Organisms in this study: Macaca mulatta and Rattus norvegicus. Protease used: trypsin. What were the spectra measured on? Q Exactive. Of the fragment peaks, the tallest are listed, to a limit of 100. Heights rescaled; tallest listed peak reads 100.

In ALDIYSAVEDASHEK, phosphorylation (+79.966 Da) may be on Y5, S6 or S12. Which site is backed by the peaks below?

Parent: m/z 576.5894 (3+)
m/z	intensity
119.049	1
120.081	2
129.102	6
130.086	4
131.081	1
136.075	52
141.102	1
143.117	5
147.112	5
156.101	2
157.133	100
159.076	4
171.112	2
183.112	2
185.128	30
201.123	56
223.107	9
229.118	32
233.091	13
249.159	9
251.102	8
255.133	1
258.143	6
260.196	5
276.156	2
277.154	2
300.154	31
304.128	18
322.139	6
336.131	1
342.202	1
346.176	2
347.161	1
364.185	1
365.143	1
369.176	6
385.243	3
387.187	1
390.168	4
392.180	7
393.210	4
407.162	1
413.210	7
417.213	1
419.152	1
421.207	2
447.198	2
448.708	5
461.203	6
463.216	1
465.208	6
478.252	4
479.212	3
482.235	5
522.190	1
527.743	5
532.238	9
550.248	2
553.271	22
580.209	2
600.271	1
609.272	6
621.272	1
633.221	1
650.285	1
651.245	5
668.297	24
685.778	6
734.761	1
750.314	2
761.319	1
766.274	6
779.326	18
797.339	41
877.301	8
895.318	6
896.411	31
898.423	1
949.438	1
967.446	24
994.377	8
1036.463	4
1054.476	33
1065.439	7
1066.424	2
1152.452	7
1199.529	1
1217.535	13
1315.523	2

The ion evidence from y7+ at 895.318, y8+ at 994.377 and y9+ at 1065.439 matches a modified S12 and not a modification on S6. With the modification on S12 there is a fit to y8+ at 994.377, y9+ at 1065.439 and y10+ at 1152.452; with it on Y5 there is not. It is on S12, making the peptide ALDIYSAVEDAS(+79.97)HEK.

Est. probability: 0.99
Fragment matches:
y1-H2O+ 129.10
y1-NH3+ 130.09
SA-CO internal 131.08
imm(Y) 136.08
AV-CO internal 143.12
y1+ 147.11
a2+ 157.13
SA internal 159.08
AV internal 171.11
b2+ 185.13
LD-CO internal 201.12
YS-CO internal 223.11
LD internal 229.12
YS-H2O internal 233.09
IY-CO internal 249.16
YS internal 251.10
y2-H2O+ 258.14
y2+ 276.16
IY internal 277.15
b3+ 300.15
YSA-H2O internal 304.13
YSA internal 322.14
LDI internal 342.20
IYS-H2O internal 346.18
IYS internal 364.19
SAVE internal 387.19
DIY internal 392.18
y3+ 413.21
YSAV internal 421.21
y8-H3PO4++ 448.71
DIYS internal 479.21
y4-H3PO4+ 482.24
y10-H3PO4++ 527.74
y5-H3PO4+ 553.27
y4+ 580.21
y11-H3PO4++ 609.27
y5+ 651.25
y6-H3PO4+ 668.30
y6+ 766.27
y7-H3PO4+ 797.34
y7-H2O+ 877.30
y7+ 895.32
y8-H3PO4+ 896.41
y9-H3PO4+ 967.45
y8+ 994.38
y10-H3PO4+ 1054.48
y9+ 1065.44
y10+ 1152.45
y11-H3PO4+ 1217.54
b12+ 1315.52